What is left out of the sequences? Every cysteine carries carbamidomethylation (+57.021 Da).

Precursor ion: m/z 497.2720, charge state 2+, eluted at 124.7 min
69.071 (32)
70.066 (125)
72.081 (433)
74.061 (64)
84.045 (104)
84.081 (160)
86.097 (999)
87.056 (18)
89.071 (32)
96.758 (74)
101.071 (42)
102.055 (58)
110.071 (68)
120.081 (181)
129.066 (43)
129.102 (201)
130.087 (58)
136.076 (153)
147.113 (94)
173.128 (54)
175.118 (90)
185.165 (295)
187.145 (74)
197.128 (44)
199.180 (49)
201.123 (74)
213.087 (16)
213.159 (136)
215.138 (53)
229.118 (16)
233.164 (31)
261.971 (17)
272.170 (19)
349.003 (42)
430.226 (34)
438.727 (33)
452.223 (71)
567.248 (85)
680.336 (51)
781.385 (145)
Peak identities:
ion	m/z
immonium V	72.08
immonium T	74.06
immonium L/I	86.10
immonium N	87.06
immonium Y	136.08
y1+	175.12
a2+	185.17
int. LT-CO	187.15
int. LT-H2O	197.13
int. LD-CO	201.12
b2+	213.16
int. LT	215.14
int. LD	229.12
y7-H2O++	438.73
y3+	452.22
y4+	567.25
y5+	680.34
y6+	781.39
Shortlist:
1) VLTLDYNR	0.99
Formula: C44H72N12O14 | Mass error: +0.4 ppm | Explained intensity: 65% | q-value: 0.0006

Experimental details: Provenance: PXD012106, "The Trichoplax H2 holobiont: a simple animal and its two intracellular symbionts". The sample was obtained from Trichoplax sp. H2. Conditions of this sample: material: whole animals. For digestion, trypsin was used. Spectra were recorded on Q Exactive using HCD fragmentation.